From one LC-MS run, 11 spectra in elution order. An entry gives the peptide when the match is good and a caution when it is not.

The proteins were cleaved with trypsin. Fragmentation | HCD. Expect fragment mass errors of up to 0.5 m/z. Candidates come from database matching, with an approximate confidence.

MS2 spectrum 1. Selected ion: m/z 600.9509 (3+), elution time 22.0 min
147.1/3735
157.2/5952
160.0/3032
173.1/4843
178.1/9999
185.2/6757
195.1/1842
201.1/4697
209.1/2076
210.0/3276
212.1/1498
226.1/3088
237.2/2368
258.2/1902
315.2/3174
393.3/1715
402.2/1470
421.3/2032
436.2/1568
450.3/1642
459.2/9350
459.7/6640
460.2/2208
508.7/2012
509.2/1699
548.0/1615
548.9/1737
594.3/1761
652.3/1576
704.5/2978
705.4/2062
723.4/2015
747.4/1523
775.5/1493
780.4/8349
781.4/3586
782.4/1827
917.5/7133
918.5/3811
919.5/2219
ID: AEEPQQQNTASTNSPAK (fairly confident, 90%)
Mods: none | Formula: C72H117N23O31 | Bonds covered: 6 of 16 | Observed mass: 1799.831 Da
Marked peaks: y1+ (147.1); a2+ (173.1); b2+ (201.1); y3+ (315.2); y4+ (402.2); y7+ (704.5); y8+ (775.5)

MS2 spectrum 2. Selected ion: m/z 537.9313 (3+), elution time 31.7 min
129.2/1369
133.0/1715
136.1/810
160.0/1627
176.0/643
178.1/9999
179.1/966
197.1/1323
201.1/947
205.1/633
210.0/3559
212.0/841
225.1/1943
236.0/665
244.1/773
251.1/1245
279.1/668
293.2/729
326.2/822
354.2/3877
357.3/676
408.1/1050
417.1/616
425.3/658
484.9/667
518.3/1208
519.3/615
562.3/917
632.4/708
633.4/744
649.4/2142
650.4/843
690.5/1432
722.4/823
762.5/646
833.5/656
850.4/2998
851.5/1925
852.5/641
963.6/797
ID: KDYELLC[Carbamidomethyl]GDNTRK (fairly confident, 85%) or other (doubtful, 15%)
Mods: carbamidomethylation on C7 | Formula: C67H110N20O24S | Bonds covered: 6 of 12 | Observed mass: 1610.772 Da
Marked peaks: y1-H2O+ (129.2); imm. Y (136.1); b2+ (244.1); y4+ (518.3); b5-NH3+ (632.4); y5+ (633.4); b5+ (649.4); b5+ isotope (650.4); y6+ (690.5); b6+ (762.5); y7-NH3+ (833.5); y7+ (850.4); y7+ isotope (851.5); y8+ (963.6)

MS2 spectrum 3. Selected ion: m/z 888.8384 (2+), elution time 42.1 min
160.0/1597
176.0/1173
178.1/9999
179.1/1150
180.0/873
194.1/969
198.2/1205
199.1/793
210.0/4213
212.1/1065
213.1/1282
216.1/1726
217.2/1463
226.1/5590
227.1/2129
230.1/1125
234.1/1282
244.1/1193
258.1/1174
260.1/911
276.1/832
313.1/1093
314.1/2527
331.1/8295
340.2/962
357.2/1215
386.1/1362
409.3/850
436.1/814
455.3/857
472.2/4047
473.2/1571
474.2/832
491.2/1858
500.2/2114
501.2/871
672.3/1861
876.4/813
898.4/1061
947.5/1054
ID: DC[Carbamidomethyl]PDGSDEAPEIC[Carbamidomethyl]PQS (fairly confident, 90%)
Mods: carbamidomethylation on C2 and carbamidomethylation on C13 | Formula: C69H105N19O32S2 | Bonds covered: 6 of 15 | Observed mass: 1775.662 Da
Marked peaks: y2-H2O+ (216.1); y2+ (234.1); b2-H2O+ (258.1); b2+ (276.1); y3-H2O+ (313.1); y3-NH3+ (314.1); y3+ (331.1); y4+ (491.2); b8+ (876.4); b9+ (947.5)

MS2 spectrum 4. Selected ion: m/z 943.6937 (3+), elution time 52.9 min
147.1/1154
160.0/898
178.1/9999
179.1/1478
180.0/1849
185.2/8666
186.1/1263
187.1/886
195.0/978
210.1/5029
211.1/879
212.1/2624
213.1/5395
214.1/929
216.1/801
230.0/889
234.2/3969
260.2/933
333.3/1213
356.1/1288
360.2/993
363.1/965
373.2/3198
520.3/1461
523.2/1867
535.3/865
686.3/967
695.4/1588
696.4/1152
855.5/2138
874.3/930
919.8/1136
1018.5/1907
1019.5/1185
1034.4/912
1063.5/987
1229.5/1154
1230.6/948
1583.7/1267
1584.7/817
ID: LVC[Carbamidomethyl]PDFC[Carbamidomethyl]C[Carbamidomethyl]GHC[Carbamidomethyl]YNQYC[Carbamidomethyl]C[Carbamidomethyl]SDVSK (fairly confident, 90%)
Mods: carbamidomethylation on C3, carbamidomethylation on C7, carbamidomethylation on C8, carbamidomethylation on C11, carbamidomethylation on C16 and carbamidomethylation on C17 | Formula: C115H169N33O39S6 | Bonds covered: 10 of 21 | Observed mass: 2828.059 Da
Marked peaks: y1+ (147.1); a2+ (185.2); b2+ (213.1); y2-H2O+ (216.1); y2+ (234.2); y3+ (333.3); b3+ (373.2); y5+ (535.3); y6+ (695.4); y7+ (855.5); b7-H2O+ (874.3); y8+ (1018.5); y8+ isotope (1019.5); b8-H2O+ (1034.4); y12+ (1583.7); y12+ isotope (1584.7)

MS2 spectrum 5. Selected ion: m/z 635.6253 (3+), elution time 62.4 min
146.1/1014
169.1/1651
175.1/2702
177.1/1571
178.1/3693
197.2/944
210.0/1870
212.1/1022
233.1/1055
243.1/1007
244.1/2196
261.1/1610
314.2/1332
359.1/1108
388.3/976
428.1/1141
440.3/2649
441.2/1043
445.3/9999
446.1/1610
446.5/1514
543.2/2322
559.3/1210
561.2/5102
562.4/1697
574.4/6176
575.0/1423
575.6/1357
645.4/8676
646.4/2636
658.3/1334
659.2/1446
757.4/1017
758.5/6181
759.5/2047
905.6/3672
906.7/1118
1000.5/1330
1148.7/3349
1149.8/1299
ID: unassigned
Observed mass: 1903.854 Da

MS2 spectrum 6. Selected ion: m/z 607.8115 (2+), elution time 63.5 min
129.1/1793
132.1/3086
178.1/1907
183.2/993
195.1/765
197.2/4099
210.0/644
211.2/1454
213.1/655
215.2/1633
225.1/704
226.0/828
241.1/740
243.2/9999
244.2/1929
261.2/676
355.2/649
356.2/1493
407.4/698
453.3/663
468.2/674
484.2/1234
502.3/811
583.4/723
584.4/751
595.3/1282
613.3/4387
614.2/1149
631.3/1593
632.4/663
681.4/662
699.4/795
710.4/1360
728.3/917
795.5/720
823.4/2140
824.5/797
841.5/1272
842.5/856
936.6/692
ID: EEDKEPIIEL (tentative, 50%) or EEDKEPLIEL (tentative, 50%)
These differ only by I and L, which have the same mass.
Observed mass: 1213.608 Da
Marked peaks, assuming the first: y1+ (132.1); b2-H2O+ (241.1); y2-H2O+ (243.2); y2+ (261.2); b3-H2O+ (356.2); b4-H2O+ (484.2); b4+ (502.3); y5+ (584.4); b5-H2O+ (613.3); b5+ (631.3); b5+ isotope (632.4); b6-H2O+ (710.4); b6+ (728.3); b7-H2O+ (823.4); b7+ or y7+ (841.5); b8-H2O+ (936.6)

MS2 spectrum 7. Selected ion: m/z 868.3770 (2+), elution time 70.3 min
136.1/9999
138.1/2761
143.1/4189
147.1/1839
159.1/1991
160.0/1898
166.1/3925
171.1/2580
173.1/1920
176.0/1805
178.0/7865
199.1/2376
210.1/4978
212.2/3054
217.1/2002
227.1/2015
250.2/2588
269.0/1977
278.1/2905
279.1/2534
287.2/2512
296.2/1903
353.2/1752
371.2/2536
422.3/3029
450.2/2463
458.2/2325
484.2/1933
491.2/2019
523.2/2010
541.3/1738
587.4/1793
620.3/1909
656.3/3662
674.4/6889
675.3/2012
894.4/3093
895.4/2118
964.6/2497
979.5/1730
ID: ATNYNPGSESTDYGIF (leaning, 80%) or other (doubtful, 20%)
Observed mass: 1734.739 Da
Marked peaks: imm. Y (136.1); y1+ (166.1); b2+ (173.1); b3-H2O+ (269.0); b3+ (287.2); a4+ (422.3); b4+ (450.2)

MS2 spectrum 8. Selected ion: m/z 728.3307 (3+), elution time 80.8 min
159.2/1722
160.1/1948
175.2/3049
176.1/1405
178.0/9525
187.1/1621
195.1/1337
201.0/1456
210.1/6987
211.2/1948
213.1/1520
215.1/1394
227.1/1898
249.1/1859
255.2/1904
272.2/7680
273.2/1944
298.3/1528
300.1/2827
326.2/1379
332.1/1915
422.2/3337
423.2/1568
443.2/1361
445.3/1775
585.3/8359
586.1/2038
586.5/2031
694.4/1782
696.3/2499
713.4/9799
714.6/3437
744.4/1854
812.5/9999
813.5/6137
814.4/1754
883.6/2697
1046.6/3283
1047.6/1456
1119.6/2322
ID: WIIDTDYETYAVQYSC[Carbamidomethyl]R (confident, 99%)
Mods: carbamidomethylation on C16 | Formula: C98H139N23O32S | Bonds covered: 9 of 16 | Observed mass: 2181.970 Da
Marked peaks: imm. W (159.2); y1+ (175.2); a2+ (272.2); b2+ (300.1); y3+ (422.2); y4+ (585.3); y4+ isotope (586.1); y5-NH3+ (696.3); y5+ (713.4); y5+ isotope (714.6); b6+ (744.4); y6+ (812.5); y6+ isotope (813.5); y7+ (883.6); y8+ (1046.6); y8+ isotope (1047.6)

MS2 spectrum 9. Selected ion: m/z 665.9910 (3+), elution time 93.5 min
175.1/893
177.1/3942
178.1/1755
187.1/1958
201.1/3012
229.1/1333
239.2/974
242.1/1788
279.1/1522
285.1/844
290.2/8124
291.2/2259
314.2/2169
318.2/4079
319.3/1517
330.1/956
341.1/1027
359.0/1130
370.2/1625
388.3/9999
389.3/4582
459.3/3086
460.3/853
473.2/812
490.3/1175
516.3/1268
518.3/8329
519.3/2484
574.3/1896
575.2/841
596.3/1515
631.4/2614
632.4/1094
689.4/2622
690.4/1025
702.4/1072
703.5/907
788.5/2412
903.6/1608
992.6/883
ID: [Carbamidomethyl]-FLAELAYDLDVDDAPGSK (leaning, 75%) or other (doubtful, 25%)
Observed mass: 1994.951 Da
Marked peaks: a1+ (177.1); a2+ (290.2); y3+ (291.2); b2+ (318.2); y4-H2O+ (370.2); y4+ (388.3); y5+ (459.3); y5+ isotope (460.3); a4+ (490.3); b4+ (518.3); b4+ isotope (519.3); y6+ (574.3); y6+ isotope (575.2); b5+ (631.4); b5+ isotope (632.4); y7+ (689.4); y7+ isotope (690.4); b6+ (702.4); y8+ (788.5); y9+ (903.6)

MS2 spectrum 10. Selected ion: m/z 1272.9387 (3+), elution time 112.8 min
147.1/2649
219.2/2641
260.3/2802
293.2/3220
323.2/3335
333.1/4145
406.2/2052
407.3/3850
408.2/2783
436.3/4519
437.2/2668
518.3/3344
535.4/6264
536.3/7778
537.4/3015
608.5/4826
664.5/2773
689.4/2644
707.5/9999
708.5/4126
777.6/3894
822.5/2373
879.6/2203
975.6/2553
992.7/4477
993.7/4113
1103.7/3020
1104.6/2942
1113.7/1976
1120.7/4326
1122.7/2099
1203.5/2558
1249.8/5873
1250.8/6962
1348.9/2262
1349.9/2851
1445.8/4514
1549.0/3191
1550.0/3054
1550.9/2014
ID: ATPPQIVN[Deamidated]GDQYC[Carbamidomethyl]GDYELFVEAVEQNTLQEFLK (fairly confident, 90%) or ATPPQIVNGDQ[Deamidated]YC[Carbamidomethyl]GDYELFVEAVEQNTLQEFLK (doubtful, 5%)
The site of the modification is ambiguous.
Mods: deamidation on N8 and carbamidomethylation on C13 | Formula: C170H254N40O58S | Bonds covered: 17 of 32 | Observed mass: 3815.794 Da
Marked peaks, assuming the first: y1+ (147.1); y2+ (260.3); y3+ (407.3); y4+ (536.3); y4+ isotope (537.4); b6+ (608.5); y5+ (664.5); b7-H2O+ (689.4); b7+ (707.5); b7+ isotope (708.5); y6+ (777.6); b8+ (822.5); b9+ (879.6); y8-NH3+ (975.6); y8+ (992.7); y9-NH3+ (1103.7); y9+ (1120.7); b11+ (1122.7); y10+ (1249.8); y11+ (1348.9); b13+ (1445.8); y13+ (1549.0); y13+ isotope (1550.0)

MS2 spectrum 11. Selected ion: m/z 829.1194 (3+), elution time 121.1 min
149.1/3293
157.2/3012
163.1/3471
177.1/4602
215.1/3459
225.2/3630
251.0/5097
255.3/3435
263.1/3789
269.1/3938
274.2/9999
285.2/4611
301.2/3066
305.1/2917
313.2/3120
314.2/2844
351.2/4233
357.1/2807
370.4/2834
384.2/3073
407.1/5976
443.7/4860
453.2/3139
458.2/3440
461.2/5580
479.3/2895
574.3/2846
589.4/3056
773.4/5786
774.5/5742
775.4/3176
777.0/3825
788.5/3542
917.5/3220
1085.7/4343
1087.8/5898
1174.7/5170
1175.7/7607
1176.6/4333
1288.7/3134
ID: [Carbamidomethyl]-FGAQLAQIQALISGIEAQLSDVR (doubtful, 35%) or other (leaning, 65%)
Observed mass: 2484.336 Da
Marked peaks: y1-H2O+ (157.2); a1+ (177.1); y2+ (274.2); a3+ (305.1); b4+ (461.2); b5+ (574.3); y5+ (589.4); b7+ (773.4); y7+ (788.5); y8+ (917.5); b10+ (1085.7); y10+ (1087.8); y11+ (1174.7)